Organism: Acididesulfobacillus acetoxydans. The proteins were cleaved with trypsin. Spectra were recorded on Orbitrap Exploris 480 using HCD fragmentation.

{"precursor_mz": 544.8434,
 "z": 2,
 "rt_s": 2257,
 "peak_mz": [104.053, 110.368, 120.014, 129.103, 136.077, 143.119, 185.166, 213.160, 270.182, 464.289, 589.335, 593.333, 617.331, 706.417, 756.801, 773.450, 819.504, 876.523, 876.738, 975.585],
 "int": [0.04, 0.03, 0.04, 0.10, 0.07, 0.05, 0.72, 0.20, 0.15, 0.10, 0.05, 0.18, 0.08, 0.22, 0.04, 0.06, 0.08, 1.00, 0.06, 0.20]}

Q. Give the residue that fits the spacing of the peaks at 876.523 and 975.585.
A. The spacing of 99.062 matches valine (V), whose residue mass is 99.068.

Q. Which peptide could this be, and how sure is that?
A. IVGLIEGFLK (prob. 99%)

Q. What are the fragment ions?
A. 129.103 -> y1-H2O, 185.166 -> a2, 213.160 -> b2, 270.182 -> b3, 464.289 -> y4, 593.333 -> y5, 706.417 -> y6, 819.504 -> y7, 876.523 -> y8, 975.585 -> y9

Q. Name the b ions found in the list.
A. b2 and b3.